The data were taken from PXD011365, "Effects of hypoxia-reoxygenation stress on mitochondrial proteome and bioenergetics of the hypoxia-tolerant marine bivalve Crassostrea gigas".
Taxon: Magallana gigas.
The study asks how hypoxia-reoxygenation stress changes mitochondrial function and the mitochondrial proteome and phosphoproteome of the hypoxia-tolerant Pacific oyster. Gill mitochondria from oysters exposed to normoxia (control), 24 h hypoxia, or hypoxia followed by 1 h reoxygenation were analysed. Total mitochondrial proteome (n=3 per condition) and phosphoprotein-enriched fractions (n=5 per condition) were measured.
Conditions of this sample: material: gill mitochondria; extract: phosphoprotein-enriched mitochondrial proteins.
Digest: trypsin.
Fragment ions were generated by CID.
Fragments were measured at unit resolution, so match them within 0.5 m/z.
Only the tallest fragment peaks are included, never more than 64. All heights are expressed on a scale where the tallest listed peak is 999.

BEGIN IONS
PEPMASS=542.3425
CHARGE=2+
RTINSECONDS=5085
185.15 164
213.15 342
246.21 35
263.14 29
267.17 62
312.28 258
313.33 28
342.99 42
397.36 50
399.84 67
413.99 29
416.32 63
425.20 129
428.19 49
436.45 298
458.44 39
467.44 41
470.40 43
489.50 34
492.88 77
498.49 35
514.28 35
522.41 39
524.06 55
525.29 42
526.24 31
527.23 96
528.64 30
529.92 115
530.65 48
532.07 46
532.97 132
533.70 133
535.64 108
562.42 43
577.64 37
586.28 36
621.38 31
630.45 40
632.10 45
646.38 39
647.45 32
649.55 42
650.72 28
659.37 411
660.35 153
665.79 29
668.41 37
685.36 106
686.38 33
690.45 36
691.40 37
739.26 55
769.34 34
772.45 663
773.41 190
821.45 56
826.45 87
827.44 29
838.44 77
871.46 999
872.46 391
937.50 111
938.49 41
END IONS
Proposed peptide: VLVLDQGLVK [99%]
Modified residues: none
Molecular formula: C50H90N12O14
Monoisotopic mass: 1082.6699 Da
Precursor mass error: +0.5 ppm
Explained intensity: 68%
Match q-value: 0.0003
Order not shown by the fragments: V1-L2, D5-Q6, G7-L8
Assigned peaks: 246.21 y2 +VK, 416.32 y4 +GL, 659.37 y6 +DQ, 772.45 y7 +L, 871.46 y8 +V, 436.45 y8++, 213.15 b2 +VL, 312.28 b3 +V, 425.20 b4 +L, 668.41 b6 +DQ, 838.44 b8 +GL, 937.50 b9 +V, 527.23 y5-NH3, 522.41 b5-H2O, 821.45 b8-NH3, 185.15 a2, 397.36 a4, 660.35 y6 iso1, 773.41 y7 iso1, 872.46 y8 iso1, 938.49 b9 iso1